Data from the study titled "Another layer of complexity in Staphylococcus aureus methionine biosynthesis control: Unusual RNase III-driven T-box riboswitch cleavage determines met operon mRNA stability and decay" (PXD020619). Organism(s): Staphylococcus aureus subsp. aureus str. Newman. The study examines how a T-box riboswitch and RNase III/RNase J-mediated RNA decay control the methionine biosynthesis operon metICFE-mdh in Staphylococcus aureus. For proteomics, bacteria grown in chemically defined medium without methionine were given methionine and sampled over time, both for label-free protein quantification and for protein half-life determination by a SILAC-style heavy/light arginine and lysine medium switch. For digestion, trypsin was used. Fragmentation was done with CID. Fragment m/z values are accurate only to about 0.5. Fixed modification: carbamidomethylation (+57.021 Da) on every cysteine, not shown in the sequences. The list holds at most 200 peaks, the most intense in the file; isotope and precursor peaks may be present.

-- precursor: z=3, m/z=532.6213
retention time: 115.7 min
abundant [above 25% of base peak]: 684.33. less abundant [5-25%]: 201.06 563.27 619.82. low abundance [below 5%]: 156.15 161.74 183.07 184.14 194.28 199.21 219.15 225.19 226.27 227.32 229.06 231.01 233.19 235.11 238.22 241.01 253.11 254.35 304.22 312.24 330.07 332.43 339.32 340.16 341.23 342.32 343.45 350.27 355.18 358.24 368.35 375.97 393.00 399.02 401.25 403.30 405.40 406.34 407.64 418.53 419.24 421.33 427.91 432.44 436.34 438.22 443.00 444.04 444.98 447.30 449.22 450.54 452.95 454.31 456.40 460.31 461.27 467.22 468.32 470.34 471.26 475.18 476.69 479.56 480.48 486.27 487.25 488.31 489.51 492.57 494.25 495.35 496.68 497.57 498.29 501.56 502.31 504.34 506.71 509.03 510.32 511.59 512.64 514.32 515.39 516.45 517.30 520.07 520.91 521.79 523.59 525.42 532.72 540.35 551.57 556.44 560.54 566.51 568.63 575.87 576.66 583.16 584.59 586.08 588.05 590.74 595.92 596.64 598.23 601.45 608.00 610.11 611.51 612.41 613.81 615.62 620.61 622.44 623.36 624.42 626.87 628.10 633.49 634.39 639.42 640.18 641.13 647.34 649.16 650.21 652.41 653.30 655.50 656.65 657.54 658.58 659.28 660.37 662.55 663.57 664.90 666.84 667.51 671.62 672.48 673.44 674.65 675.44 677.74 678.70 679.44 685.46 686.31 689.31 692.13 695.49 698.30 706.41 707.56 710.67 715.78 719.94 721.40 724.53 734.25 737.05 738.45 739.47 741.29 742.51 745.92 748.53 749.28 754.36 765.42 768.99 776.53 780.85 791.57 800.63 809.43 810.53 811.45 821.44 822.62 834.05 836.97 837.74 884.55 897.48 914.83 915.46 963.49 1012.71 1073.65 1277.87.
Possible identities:
1) DIELLDTLYDK(+8.01)NK(+8.01), confident
Modified residues: a heavy SILAC label on K11 and a heavy SILAC label on K13
Formula: C58[13C]12H114N12[15N]4O25
Precursor error: -0.3 ppm
Protein's organism: Staphylococcus aureus
Precursor neutral mass: 1594.842 Da
Residues whose order the peaks leave open: D1-I2, L5-K13
Fragment annotation:
a2 201.06
b2 229.06
y9++ 563.27
y10++ 619.82
y11-H2O++ 675.44
y11++ 684.33